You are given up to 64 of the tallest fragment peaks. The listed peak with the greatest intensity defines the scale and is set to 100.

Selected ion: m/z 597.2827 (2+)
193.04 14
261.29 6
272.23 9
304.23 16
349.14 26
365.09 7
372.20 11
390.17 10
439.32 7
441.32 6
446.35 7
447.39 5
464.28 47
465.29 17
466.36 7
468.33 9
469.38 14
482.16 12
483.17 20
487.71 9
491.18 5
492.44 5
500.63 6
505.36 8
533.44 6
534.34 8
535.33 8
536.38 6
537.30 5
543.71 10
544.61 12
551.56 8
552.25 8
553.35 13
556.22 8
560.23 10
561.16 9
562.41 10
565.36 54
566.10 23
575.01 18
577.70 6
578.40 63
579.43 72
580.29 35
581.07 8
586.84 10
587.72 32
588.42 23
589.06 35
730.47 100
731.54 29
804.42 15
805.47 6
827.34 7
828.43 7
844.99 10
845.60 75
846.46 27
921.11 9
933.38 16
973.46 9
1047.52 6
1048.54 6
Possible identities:
* (cam)-YKDPQDENK (confidence 0.80)
* something else (confidence 0.20)
Peaks accounted for:
| m/z | ion |
|---|---|
| 261.29 | y2 |
| 390.17 | y3 |
| 505.36 | y4 |
| 730.47 | y6 |
| 845.60 | y7 |
| 973.46 | y8 |
| 349.14 | b2 |
| 464.28 | b3 |
| 804.42 | b6 |
| 933.38 | b7 |
| 1047.52 | b8 |
| 372.20 | y3-H2O |
| 827.34 | y7-H2O |
| 828.43 | y7-NH3 |
| 446.35 | b3-H2O |
| 193.04 | a1 |
| 588.42 | precursor-H2O^2 |
| 465.29 | b3 isotope |
| 731.54 | y6 isotope |
| 805.47 | b6 isotope |
| 846.46 | y7 isotope |

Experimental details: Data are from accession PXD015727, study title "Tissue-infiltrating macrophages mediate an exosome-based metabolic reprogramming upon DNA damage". The sample is from Mus musculus. The study asks how persistent DNA damage in macrophages lacking the ERCC1-XPF repair endonuclease drives extracellular vesicle secretion and systemic metabolic changes. For proteomics, conditioned serum-free media from Ercc1-deficient (Er1F/-) and control (Er1F/+) bone marrow-derived macrophages were separated by SDS-PAGE. Each lane was cut into gel slices and analysed by label-free LC-MS/MS. The enzyme used for digestion was trypsin. Acquired on LTQ Orbitrap. The fragment scans are low resolution (about ±0.5 m/z).